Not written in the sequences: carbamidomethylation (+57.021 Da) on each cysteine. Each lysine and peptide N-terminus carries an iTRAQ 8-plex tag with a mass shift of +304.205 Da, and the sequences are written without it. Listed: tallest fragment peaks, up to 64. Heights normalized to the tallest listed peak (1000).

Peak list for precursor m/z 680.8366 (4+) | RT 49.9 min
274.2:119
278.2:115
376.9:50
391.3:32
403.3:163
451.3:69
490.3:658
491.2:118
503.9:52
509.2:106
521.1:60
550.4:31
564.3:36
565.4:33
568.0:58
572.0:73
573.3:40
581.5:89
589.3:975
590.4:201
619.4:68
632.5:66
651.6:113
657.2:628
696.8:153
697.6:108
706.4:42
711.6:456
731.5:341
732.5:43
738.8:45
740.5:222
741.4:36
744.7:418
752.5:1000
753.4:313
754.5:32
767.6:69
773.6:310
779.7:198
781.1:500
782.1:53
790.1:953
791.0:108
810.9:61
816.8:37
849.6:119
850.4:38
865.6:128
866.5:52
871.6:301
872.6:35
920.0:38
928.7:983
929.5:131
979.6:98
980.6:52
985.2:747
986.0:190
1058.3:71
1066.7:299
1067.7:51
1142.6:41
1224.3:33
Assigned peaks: 274.2 -> y2, 376.9 -> y6^2+, 403.3 -> y3, 490.3 -> y4, 491.2 -> y4 isotope, 503.9 -> b6^2+, 564.3 -> a3, 568.0 -> b7^2+, 572.0 -> y9^2+, 589.3 -> y5, 590.4 -> y5 isotope, 632.5 -> b8^2+, 696.8 -> b9^2+, 731.5 -> b10-18^2+, 740.5 -> b10^2+, 752.5 -> y6, 753.4 -> y6 isotope, 781.1 -> b11-18^2+, 790.1 -> b11^2+, 865.6 -> y7, 866.5 -> y7 isotope, 871.6 -> b12^2+, 928.7 -> b13^2+, 979.6 -> y8, 980.6 -> y8 isotope, 985.2 -> b14^2+, 1066.7 -> b15^2+, 1142.6 -> y9, 1224.3 -> b18^2+
Likeliest peptide: SAEREEQEESVYNLYVSEVR [99%]
PTMs: only the fixed ones; Monoisotopic mass: 2719.3244 Da; Precursor error: -2.6 ppm; Explained intensity: 68%

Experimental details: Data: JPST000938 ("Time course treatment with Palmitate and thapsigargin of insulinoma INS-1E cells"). The sample derives from Rattus rattus. Sample details: material: INS-1E insulinoma cells; strain: INS-1E. The digesting enzyme was trypsin. Instrument and fragmentation method: LTQ Orbitrap Velos, CID. Low-resolution MS/MS; allow 0.5 m/z on fragment masses.